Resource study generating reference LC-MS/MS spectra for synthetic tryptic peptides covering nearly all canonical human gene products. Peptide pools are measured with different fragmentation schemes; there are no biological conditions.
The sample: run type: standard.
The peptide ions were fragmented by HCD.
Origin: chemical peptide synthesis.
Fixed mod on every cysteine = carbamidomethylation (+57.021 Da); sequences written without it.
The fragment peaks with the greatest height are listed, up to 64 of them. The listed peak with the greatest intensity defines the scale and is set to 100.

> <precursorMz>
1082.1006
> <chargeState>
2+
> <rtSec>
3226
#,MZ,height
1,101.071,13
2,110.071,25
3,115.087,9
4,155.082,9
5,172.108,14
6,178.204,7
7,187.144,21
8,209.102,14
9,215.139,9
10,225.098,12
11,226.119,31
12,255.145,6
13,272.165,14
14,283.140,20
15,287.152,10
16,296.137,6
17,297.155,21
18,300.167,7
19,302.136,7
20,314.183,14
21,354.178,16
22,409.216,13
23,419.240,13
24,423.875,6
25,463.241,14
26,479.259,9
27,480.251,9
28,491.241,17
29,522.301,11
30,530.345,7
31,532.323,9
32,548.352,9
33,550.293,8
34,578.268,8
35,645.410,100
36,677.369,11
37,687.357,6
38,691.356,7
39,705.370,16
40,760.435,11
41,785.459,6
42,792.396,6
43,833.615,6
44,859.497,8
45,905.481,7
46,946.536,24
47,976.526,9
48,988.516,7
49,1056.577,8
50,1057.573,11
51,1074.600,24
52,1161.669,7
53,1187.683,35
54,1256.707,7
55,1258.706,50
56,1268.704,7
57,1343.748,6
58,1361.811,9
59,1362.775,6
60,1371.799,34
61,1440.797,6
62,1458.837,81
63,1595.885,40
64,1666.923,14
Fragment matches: 645.410 (y5); 1458.837 (y13); 1258.706 (y11); 1595.885 (y14); 1187.683 (y10); 1371.799 (y12); 226.119 (int. PQ); 110.071 (imm H); 1074.600 (y9); 946.536 (y8); 297.155 (int. PQA); 187.144 (a2); 283.140 (int. GPQ); 705.370 (b7); 354.178 (int. GPQA); 209.102 (int. AH); 272.165 (b3); 1666.923 (y15); 419.240 (y3); 101.071 (imm Q); 409.216 (int. AHSL); 225.098 (int. HS); 760.435 (y6); 677.369 (a7); 1057.573 (y9-NH3); 215.139 (b2); 532.323 (y4); 155.082 (int. GP); 479.259 (b5-H2O); 480.251 (b5-NH3); 976.526 (b10); 859.497 (y7); 1056.577 (y9-H2O); 550.293 (b6-H2O); 530.345 (int. LLFR); 905.481 (b9); 302.136 (int. SVD); 687.357 (b7-H2O); 1440.797 (y13-H2O); 792.396 (b8); 255.145 (y2-NH3); 296.137 (int. AHS)
ID: TLGPQAHSLALQSVDLLFRP - 99%
Observed mass: 2162.187 Da | Stretches of unproven order: T1-L2, P4-Q5, F18-P20